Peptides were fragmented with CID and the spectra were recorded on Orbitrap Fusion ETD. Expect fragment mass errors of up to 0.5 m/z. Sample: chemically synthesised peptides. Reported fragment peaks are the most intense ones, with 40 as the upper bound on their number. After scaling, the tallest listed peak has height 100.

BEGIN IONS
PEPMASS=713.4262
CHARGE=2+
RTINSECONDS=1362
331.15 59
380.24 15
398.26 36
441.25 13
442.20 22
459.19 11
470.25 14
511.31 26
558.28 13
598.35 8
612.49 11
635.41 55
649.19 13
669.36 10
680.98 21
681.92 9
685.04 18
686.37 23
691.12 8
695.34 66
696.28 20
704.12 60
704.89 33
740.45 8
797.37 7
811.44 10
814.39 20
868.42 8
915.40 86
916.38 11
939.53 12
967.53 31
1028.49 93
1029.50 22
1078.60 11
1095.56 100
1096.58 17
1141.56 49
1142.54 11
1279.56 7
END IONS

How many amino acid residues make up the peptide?
Residue count: 13.

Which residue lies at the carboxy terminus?
K, lysine.

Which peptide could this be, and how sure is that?
GVKIITQQVQPSK
Chance of being right: 99%

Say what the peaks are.
331.15: y(3) | 459.19: y(4) | 558.28: y(5) | 686.37: y(6) | 814.39: y(7) | 915.40: y(8) | 1028.49: y(9) | 1141.56: y(10) | 635.41: y(11)²⁺ | 685.04: y(12)²⁺ | 398.26: b(4) | 511.31: b(5) | 612.49: b(6) | 740.45: b(7) | 868.42: b(8) | 967.53: b(9) | 1095.56: b(10) | 1279.56: b(12) | 441.25: y(4)-H2O | 442.20: y(4)-NH3 | 669.36: y(6)-NH3 | 797.37: y(7)-NH3 | 380.24: b(4)-H2O | 1078.60: b(10)-NH3 | 939.53: a(9) | 704.12: prec-H2O²⁺ | 916.38: y(8)+i | 1029.50: y(9)+i | 1096.58: b(10)+i | 1142.54: y(10)+i

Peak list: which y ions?
y3, y4, y5, y6, y7, y8, y9, y10, y11 and y12.

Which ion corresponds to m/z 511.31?
m/z 511.31 is b(5): the first 5 residues (GVKII), charge 1+.

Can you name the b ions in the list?
b4, b5, b6, b7, b8, b9, b10 and b12.

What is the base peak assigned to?
What appears at m/z 1095.56 is b(10), namely the first 10 residues (GVKIITQQVQ), charge 1+.